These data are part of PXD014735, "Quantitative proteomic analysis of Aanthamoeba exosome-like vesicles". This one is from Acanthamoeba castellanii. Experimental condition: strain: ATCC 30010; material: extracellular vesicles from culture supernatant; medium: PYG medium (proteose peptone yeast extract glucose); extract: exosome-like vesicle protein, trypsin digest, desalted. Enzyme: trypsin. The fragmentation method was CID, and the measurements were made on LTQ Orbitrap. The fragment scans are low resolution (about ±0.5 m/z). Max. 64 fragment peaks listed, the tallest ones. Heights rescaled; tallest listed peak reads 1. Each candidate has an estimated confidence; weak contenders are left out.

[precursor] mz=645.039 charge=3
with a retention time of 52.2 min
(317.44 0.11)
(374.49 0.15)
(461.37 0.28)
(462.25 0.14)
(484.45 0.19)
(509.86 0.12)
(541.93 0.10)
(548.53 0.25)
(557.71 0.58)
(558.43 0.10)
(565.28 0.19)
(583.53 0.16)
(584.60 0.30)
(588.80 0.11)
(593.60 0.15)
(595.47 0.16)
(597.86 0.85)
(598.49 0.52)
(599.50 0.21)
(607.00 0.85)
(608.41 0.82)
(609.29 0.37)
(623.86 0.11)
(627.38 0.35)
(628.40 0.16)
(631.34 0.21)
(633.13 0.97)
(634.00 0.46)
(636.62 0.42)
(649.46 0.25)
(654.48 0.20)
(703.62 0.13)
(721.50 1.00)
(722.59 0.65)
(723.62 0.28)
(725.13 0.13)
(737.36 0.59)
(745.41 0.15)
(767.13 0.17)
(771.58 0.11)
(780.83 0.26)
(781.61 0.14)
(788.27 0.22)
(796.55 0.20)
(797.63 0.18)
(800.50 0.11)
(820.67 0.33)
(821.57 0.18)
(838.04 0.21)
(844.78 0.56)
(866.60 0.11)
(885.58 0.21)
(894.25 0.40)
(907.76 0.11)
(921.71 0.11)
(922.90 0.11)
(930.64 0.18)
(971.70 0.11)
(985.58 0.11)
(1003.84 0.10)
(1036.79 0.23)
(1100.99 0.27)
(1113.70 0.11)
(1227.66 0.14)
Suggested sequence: KLVEAIAATDTVLFSGAVK
Match probability: 99%
Modifications: none
Molecular formula: C88H149N21O27
Source protein: Leucine-binding protein domain-containing protein (ACA1_279470, L8H749)
Protein positions: 549-567
Taxon: Acanthamoeba castellanii
Order not fixed by the main ion series: K1-I6
Marked peaks:
* 317.44 = y3
* 461.37 = y5
* 548.53 = b11-H2O^2
* 557.71 = b11^2
* 607.00 = b12^2
* 608.41 = y6
* 609.29 = y6 isotope
* 654.48 = b6
* 721.50 = y7
* 737.36 = b14^2
* 771.58 = b15-H2O^2
* 780.83 = b15^2
* 796.55 = b8
* 820.67 = y8
* 821.57 = y8 isotope
* 844.78 = b17^2
* 894.25 = b18^2
* 921.71 = y9
* 1036.79 = y10
* 1113.70 = b11